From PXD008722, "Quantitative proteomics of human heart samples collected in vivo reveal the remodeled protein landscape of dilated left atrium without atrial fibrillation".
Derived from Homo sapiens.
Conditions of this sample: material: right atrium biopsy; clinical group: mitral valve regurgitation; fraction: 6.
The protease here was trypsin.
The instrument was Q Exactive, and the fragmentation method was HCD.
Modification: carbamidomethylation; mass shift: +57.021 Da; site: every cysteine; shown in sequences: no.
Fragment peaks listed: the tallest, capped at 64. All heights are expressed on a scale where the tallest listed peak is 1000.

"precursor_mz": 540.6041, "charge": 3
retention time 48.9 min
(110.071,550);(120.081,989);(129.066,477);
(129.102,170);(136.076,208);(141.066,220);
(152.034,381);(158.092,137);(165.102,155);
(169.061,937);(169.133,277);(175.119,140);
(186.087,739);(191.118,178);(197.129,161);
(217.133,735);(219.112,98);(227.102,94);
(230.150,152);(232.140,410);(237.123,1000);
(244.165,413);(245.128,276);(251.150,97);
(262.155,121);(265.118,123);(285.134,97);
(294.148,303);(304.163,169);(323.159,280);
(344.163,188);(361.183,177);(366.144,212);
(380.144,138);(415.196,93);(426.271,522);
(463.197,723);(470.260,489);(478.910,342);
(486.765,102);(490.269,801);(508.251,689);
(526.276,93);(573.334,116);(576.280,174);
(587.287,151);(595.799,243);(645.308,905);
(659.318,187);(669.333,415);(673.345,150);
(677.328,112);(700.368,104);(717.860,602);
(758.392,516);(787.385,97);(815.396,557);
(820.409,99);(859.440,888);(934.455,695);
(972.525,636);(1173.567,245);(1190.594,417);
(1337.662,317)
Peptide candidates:
* GQPFW[+31.9898]LTLHFEGR, 0.90
Modifications: dioxidation on W5
Formula: C76H106N20O20
Backbone bonds with an ion: 11 of 12
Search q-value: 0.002
Protein: Protein-glutamine gamma-glutamyltransferase 2 (TGM2, P21980)
Neutral mass: 1618.790 Da
Peak annotations: immonium H = 110.071, immonium F = 120.081, a2 = 158.092, b2-NH3 = 169.061, y1 = 175.119, b2 = 186.087, int(PF-CO) = 217.133, y2 = 232.140, int(PF) = 245.128, int(LH) = 251.150, int(HF) = 285.134, y5++ = 323.159, y3 = 361.183, int(FW[+31.9898]) = 366.144, int(PFW[+31.9898]) = 463.197, y11+++ = 478.910, y8++ = 486.765, y4 = 508.251, int(PFW[+31.9898]L) = 576.280, y9-NH3++ = 587.287, y9++ = 595.799, y5 = 645.308, y10++ = 669.333, int(PFW[+31.9898]LT) = 677.328, y11++ = 717.860, y6 = 758.392, y7 = 859.440, y8 = 972.525, y9-NH3 = 1173.567, y9 = 1190.594, y10 = 1337.662